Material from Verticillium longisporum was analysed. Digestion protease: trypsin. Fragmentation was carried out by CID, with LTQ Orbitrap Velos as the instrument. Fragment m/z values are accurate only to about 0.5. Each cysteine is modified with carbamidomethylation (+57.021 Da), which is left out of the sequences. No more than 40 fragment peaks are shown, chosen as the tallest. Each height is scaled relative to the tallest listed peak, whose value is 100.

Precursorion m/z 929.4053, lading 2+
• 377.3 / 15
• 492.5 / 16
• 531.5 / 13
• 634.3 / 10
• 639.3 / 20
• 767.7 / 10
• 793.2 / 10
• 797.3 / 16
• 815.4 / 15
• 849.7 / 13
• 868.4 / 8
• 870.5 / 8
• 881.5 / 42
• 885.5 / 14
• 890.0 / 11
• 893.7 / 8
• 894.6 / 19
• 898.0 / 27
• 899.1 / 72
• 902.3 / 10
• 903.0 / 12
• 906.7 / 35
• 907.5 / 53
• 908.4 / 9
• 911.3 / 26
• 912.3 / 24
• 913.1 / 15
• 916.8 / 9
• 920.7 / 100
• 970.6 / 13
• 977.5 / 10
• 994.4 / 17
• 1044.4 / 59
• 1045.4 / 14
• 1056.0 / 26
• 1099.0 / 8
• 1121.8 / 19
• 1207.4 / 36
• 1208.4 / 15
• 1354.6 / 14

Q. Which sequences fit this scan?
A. QFVEFYYNQFDSDR
Match confidence: 99%

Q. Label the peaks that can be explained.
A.
  377.3 y3
  492.5 y4
  634.3 b5-NH3
  639.3 y5
  797.3 b6-NH3
  881.5 y7
  920.7 parent-H2O^2+
  977.5 b7
  1044.4 y8
  1045.4 y8 M+1
  1207.4 y9
  1208.4 y9 M+1
  1354.6 y10